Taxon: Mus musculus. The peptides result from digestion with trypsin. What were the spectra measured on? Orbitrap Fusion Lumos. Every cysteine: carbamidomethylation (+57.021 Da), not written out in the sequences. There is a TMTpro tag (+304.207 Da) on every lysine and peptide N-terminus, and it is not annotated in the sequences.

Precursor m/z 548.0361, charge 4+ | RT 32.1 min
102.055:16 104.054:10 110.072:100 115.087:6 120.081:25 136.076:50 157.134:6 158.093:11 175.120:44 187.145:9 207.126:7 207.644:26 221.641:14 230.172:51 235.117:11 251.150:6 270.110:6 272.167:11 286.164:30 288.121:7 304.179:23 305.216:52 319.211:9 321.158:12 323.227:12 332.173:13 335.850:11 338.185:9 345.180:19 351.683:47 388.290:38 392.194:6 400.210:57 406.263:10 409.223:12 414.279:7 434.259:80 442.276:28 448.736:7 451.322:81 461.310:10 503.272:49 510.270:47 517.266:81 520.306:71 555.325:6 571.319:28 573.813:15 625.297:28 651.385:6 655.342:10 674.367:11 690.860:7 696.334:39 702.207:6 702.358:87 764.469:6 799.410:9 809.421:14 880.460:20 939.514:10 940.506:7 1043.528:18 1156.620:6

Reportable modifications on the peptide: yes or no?
No.

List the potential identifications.
HEMPPHIYAIADTAYR
Conf.: 99%
Alternative assignments: nothing close

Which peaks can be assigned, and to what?
y1 at 175.120, y2 at 338.185, y3 at 409.223, y4 at 510.270, y5 at 625.297, y6 at 696.334, y7 at 809.421, y8 at 880.460, y9 at 1043.528, b1 at 442.276, b1^2 at 221.641, b2 at 571.319, b2^2 at 286.164, b3 at 702.358, b3^2 at 351.683, b4 at 799.410, b4^2 at 400.210, b5^2 at 448.736, b6^2 at 517.266, b6^3 at 345.180, b7^2 at 573.813, b8^2 at 655.342, b9^2 at 690.860, y1-NH3 at 158.093, y2-NH3 at 321.158, y3-NH3 at 392.194, a1 at 414.279, a3 at 674.367, int HI at 251.150, int ADT-H2O at 270.110, int ADT at 288.121, int PPH at 332.173, imm E at 102.055, imm M at 104.054, imm H at 110.072, imm Y at 136.076, cleaved tag at 305.216